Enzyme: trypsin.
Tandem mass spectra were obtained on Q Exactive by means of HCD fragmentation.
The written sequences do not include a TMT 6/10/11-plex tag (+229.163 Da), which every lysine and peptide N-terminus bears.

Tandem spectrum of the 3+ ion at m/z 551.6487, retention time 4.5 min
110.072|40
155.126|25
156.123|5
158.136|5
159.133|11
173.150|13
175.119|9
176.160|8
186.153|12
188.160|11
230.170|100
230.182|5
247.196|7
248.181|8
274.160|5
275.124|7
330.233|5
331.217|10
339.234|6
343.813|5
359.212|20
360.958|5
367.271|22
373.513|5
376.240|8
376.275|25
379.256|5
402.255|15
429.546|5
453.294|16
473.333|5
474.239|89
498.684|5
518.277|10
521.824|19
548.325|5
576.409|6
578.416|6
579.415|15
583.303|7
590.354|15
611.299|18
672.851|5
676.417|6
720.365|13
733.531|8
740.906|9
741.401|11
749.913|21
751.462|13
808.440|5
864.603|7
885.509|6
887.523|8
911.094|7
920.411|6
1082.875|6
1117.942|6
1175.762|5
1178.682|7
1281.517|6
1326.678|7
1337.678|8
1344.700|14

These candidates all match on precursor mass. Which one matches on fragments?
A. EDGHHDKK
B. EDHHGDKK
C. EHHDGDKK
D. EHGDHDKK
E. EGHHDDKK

B (EDHHGDKK).

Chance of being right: 99%
Ions assigned:
immonium H	110.072
tag ion	230.170
a_1	331.217
b_1	359.212
y_2(2+)	367.271
y_1	376.275
y_4(2+)	453.294
b_2	474.239
y_5(2+)	521.824
a_3	583.303
y_6(2+)	590.354
b_3	611.299
y_2	733.531
b_6	920.411